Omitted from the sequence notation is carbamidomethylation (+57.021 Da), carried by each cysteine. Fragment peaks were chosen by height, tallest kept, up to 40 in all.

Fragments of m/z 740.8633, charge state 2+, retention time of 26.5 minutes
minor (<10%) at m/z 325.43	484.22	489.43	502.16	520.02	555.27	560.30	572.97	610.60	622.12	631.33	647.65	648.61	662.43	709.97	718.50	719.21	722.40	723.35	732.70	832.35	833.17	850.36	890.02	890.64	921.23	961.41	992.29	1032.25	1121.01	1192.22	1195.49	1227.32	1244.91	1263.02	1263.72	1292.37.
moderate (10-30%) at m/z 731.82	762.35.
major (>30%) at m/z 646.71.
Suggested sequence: STPYAAQMAAEAAAK [confident]
Formula: C63H101N17O22S
Theoretical neutral mass: 1479.7028 Da
Precursor error: +6.3 ppm
Matched intensity: 79%
Backbone bonds with an ion: 9 of 14
Measured neutral mass: 1479.712 Da
Residues the ladder does not order: S1-T2, A6-Q7, E11-A12, A13-K15
Annotation: 502.16: b5-H2O, 520.02: b5, 560.30: y6, 572.97: b6-H2O, 631.33: y7, 646.71: y13++, 719.21: b7, 731.82: precursor-H2O++, 762.35: y8, 832.35: b8-H2O, 833.17: b8-NH3, 850.36: b8, 921.23: b9, 961.41: y10, 992.29: b10, 1032.25: y11, 1192.22: b12, 1195.49: y12, 1292.37: y13

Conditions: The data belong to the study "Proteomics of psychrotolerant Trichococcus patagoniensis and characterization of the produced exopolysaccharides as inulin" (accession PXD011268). Organism of origin: Trichococcus patagoniensis. Recorded for this sample: strain: DSM 18806T; material: cells; treatment: growth at 30 °C; extract: French press lysate, in-gel tryptic digest; fraction: gel slice d. Digestion: trypsin. MS/MS on LTQ Orbitrap, fragmentation by CID. Fragments were measured at unit resolution, so match them within 0.5 m/z.